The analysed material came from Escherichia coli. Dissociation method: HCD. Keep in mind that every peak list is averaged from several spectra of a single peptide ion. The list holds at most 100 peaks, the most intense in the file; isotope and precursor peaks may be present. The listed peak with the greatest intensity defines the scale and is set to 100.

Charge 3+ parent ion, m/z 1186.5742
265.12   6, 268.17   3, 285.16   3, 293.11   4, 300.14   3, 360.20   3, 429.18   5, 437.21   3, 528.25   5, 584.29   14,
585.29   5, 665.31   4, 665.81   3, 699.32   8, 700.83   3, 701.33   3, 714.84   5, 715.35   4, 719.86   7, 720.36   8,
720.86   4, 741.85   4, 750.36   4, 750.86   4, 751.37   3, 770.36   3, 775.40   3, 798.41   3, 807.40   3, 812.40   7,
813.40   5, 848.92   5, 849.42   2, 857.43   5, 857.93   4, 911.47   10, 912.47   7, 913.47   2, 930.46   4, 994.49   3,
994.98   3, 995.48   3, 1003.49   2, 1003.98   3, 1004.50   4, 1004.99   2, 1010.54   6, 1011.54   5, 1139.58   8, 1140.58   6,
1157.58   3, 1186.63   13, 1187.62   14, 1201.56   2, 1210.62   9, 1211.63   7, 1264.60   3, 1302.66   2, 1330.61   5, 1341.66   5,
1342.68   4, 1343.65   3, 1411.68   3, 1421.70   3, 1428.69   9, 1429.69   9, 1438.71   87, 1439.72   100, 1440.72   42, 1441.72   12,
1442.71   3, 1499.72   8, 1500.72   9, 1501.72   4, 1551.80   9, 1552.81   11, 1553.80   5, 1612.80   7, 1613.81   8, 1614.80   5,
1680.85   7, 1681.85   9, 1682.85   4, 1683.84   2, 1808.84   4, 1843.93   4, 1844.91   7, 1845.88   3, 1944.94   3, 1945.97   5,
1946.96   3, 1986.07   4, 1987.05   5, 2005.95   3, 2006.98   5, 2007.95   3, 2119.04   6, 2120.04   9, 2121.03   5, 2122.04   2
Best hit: GVQTNMVYHGN[Deamidated]QVALTYEIPMAEVVLDFFDR
Match confidence: highly likely
Not ruled out: GVQTN[Deamidated]MVYHGNQVALTYEIPMAEVVLDFFDR [less likely]
Modified residues: deamidation on N11
Molecular formula: C160H241N39O49S2
Calculated mass: 3556.7007 Da
Source protein: Elongation factor 4 (lepA, P60785)
Position in protein: 427-457
Taxon: Escherichia coli
Fragment matches for the leading candidate:
- 437.21: y(3)
- 584.29: y(4)
- 699.32: y(5)
- 812.40: y(6)
- 911.47: y(7)
- 1010.54: y(8)
- 1139.58: y(9)
- 1210.62: y(10)
- 1341.66: y(11)
- 1438.71: y(12)
- 719.86: y(12)^2+
- 1551.80: y(13)
- 1680.85: y(14)
- 1843.93: y(15)
- 1944.94: y(16)
- 1264.60: y(22)^2+
- 285.16: b(3)
- 1330.61: b(12)
- 1429.69: b(13)
- 715.35: b(13)^2+
- 1500.72: b(14)
- 1613.81: b(15)
- 807.40: b(15)^2+
- 2006.98: b(18)
- 1003.98: b(18)^2+
- 2120.04: b(19)
- 1421.70: y(12)-NH3
- 1411.68: b(13)-H2O
- 741.85: b(14)-H2O^2+
- 798.41: b(15)-H2O^2+
- 848.92: b(16)-H2O^2+
- 930.46: b(17)-H2O^2+
- 994.98: b(18)-H2O^2+
- 1201.56: b(22)-NH3^2+
- 265.12: TY internal
- 293.11: YE internal
- 300.14: PMA internal
- 429.18: PMAE internal
- 528.25: PMAEV internal
- 585.29: y(4) isotope
- 720.36: y(12)^2+ isotope
- 720.86: y(12)^2+ 2nd isotope
- 813.40: y(6) isotope
- 849.42: b(16)-H2O^2+ isotope
- 912.47: y(7) isotope
- 913.47: y(7) 2nd isotope
- 995.48: b(18)-H2O^2+ isotope
- 1011.54: y(8) isotope
- 1140.58: y(9) isotope
- 1211.63: y(10) isotope
- 1342.68: y(11) isotope
- 1439.72: y(12) isotope
- 1440.72: y(12) 2nd isotope
- 1441.72: y(12) 3rd isotope
- 1501.72: b(14) isotope
- 1552.81: y(13) isotope
- 1553.80: y(13) 2nd isotope
- 1614.80: b(15) isotope
- 1681.85: y(14) isotope
- 1682.85: y(14) 2nd isotope
- 1683.84: y(14) 3rd isotope
- 1844.91: y(15) isotope
- 1945.97: y(16) isotope
- 1946.96: y(16) 2nd isotope
- 2121.03: b(19) isotope
- 2122.04: b(19) 2nd isotope